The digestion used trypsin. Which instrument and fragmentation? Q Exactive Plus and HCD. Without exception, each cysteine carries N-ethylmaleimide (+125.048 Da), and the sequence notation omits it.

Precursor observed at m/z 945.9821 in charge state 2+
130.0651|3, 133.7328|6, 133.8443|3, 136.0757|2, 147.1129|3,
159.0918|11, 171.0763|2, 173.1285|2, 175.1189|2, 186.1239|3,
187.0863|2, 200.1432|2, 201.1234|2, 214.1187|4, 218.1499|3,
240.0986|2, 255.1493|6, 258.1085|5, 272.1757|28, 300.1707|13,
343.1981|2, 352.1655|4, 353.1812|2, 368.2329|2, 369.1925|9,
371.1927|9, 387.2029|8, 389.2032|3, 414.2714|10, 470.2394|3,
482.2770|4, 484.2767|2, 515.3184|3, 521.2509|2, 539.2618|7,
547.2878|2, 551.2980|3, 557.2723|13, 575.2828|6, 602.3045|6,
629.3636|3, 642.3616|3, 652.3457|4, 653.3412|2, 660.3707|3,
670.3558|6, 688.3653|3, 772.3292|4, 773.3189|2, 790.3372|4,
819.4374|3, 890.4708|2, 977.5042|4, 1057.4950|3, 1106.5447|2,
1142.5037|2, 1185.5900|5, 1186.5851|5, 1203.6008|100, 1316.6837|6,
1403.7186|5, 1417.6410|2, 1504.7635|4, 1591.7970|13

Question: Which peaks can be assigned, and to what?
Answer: 147.1129 is y1 +K; 218.1499 is y2 +A; 414.2714 is y4 +PV; 515.3184 is y5 +T; 629.3636 is y6 +N; 819.4374 is y7 +W[Trp->Kynurenin]; 890.4708 is y8 +A; 977.5042 is y9 +S; 1106.5447 is y10 +E; 1203.6008 is y11 +P; 602.3045 is y11 2+; 1316.6837 is y12 +I; 1403.7186 is y13 +S; 1504.7635 is y14 +T; 1591.7970 is y15 +S; 300.1707 is b2 +WI; 387.2029 is b3 +S; 575.2828 is b5 +TS; 688.3653 is b6 +I; 201.1234 is y2-NH3; 1185.5900 is y11-H2O; 1186.5851 is y11-NH3; 369.1925 is b3-H2O; 470.2394 is b4-H2O; 557.2723 is b5-H2O; 670.3558 is b6-H2O; 272.1757 is a2; 547.2878 is a5; 660.3707 is a6; 389.2032 is internal-ISTS; 159.0918 is Imm-W

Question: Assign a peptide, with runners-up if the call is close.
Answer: WISTSIPESAW[Trp->Kynurenin]NTPVAK (90%)

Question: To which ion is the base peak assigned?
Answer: At m/z 1203.6008 the ion is y11, which denotes the last 11 residues (PESAWNTPVAK), charge 1+.

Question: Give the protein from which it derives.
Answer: Fatty acid synthase (FASN1, B7Z001), residues 852 to 868; it is shared, with other genes numbering 1.

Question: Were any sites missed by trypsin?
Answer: There are none.

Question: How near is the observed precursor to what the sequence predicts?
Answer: The calculated m/z is 945.9834, so the error is -1.4 ppm.